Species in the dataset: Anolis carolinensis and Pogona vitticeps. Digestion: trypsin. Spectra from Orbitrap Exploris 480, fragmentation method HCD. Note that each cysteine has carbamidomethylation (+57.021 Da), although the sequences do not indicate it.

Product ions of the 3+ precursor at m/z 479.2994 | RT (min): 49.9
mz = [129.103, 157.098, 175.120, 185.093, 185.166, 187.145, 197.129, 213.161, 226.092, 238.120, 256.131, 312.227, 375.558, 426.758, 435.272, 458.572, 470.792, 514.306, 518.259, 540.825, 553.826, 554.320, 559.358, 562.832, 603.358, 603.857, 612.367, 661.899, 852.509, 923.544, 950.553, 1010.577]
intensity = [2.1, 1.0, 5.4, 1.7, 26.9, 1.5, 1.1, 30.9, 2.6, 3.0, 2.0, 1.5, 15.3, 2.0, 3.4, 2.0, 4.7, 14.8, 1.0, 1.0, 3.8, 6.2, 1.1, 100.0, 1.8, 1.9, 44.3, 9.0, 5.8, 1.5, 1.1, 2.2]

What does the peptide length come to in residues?
It has 14 residues.

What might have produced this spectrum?
IVVPSAPGRIVATR (confident, 99%)

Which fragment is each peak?
175.120 (y1), 559.358 (y5), 435.272 (y8 2+), 470.792 (y9 2+), 514.306 (y10 2+), 562.832 (y11 2+), 375.558 (y11 3+), 612.367 (y12 2+), 661.899 (y13 2+), 213.161 (b2), 312.227 (b3), 852.509 (y8-NH3), 426.758 (y8-NH3 2+), 923.544 (y9-NH3), 1010.577 (y10-NH3), 553.826 (y11-H2O 2+), 554.320 (y11-NH3 2+), 603.358 (y12-H2O 2+), 603.857 (y12-NH3 2+), 185.166 (a2), 157.098 (int(PS-CO)), 185.093 (int(PS)), 197.129 (int(VP)), 238.120 (int(PSA-H2O)), 256.131 (int(PSA))